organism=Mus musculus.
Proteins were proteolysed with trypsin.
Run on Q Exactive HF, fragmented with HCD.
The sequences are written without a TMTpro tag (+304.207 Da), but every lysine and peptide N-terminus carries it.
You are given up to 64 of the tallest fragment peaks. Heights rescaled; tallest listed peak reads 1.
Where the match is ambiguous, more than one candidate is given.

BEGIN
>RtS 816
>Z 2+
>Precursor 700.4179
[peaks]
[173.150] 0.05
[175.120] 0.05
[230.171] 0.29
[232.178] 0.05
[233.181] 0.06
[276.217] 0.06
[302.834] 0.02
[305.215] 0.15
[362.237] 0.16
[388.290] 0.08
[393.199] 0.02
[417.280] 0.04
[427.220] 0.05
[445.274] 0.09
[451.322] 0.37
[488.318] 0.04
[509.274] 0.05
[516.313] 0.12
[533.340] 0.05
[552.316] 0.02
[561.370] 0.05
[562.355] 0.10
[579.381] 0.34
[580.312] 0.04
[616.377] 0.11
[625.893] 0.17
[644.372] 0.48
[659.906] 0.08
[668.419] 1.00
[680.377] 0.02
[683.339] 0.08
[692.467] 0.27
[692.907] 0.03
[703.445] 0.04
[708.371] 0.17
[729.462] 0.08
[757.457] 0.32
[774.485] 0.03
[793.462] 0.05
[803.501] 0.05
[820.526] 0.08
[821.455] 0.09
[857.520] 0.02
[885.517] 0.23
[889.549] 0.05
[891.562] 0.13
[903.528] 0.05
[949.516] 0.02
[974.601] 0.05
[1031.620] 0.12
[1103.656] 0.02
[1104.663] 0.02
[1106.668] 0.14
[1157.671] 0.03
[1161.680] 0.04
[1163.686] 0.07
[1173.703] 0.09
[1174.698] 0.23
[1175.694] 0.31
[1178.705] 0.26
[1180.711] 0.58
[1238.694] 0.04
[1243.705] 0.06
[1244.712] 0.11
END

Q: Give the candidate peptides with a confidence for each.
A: GM(ox)AQIQK (99%)

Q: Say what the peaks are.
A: 451.322: y1; 579.381: y2; 692.467: y3; 820.526: y4; 891.562: y5; 362.237: b1; 509.274: b2; 580.312: b3; 708.371: b4; 821.455: b5; 949.516: b6; 561.370: y2-H2O; 562.355: y2-NH3; 803.501: y4-NH3; 974.601: y6-CH4SO; 445.274: b2-CH4SO; 516.313: b3-CH4SO; 644.372: b4-CH4SO; 757.457: b5-CH4SO; 885.517: b6-CH4SO; 552.316: a3; 680.377: a4; 793.462: a5; 668.419: p-CH4SO^2+; 305.215: cleaved tag

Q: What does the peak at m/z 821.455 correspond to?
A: Ion: b5. m/z: 821.455. Corresponds to the first 5 residues (GMAQI), charge 1+.

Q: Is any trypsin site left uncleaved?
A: No missed cleavages.